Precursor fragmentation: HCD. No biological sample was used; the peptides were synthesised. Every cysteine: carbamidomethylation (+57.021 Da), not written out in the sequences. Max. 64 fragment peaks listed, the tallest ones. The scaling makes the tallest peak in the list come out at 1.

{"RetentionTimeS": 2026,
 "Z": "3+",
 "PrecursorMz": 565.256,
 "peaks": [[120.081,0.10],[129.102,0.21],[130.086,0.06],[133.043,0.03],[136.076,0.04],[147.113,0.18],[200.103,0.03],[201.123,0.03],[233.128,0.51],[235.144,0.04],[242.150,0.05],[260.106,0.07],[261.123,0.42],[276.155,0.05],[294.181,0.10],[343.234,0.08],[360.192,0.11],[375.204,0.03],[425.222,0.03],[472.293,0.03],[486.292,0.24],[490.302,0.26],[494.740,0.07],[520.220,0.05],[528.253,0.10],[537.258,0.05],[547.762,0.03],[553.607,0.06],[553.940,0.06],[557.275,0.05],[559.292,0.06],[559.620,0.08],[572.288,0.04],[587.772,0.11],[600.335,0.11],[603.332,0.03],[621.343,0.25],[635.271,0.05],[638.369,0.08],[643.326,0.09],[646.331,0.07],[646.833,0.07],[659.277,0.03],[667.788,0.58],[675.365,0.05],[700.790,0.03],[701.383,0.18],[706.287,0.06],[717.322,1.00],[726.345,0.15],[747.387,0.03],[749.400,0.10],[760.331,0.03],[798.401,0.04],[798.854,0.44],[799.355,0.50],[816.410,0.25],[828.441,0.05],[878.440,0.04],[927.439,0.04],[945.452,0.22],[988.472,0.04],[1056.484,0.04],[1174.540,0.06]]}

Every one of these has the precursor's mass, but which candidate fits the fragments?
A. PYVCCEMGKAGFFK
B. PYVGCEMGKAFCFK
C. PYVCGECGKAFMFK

C (PYVCGECGKAFMFK). b and y ions with a match: 11 for A, 11 for B and 19 for C.

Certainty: confident
Assignments: 147.113 y1 +K, 294.181 y2 +F, 425.222 y3 +M, 572.288 y4 +F, 643.326 y5 +A, 828.441 y7 +GK, 988.472 y8 +C, 494.740 y8^2+, 1174.540 y10 +GE, 587.772 y10^2+, 667.788 y11^2+ +C, 717.322 y12^2+ +V, 798.854 y13^2+ +Y, 261.123 b2 +PY, 360.192 b3 +V, 520.220 b4 +C, 706.287 b6 +GE, 635.271 b11^2+, 700.790 b12^2+ +M, 129.102 y1-H2O, 130.086 y1-NH3, 659.277 y11-NH3^2+, 233.128 a2, 260.106 internal-VC, 120.081 immonium F, 133.043 immonium C(cam), 136.076 immonium Y, 799.355 y13^2+ M+1
Probable second peptide in the scan: KTIFMQEDTNPLEK, 3+, precursor 565.29. Ions: 276.155 y2, 343.234 b3, 486.292 y4, 490.302 b4, 600.335 y5, 621.343 b5, 701.383 y6, 749.400 b6, 816.410 y7, 878.440 b7, 945.452 y8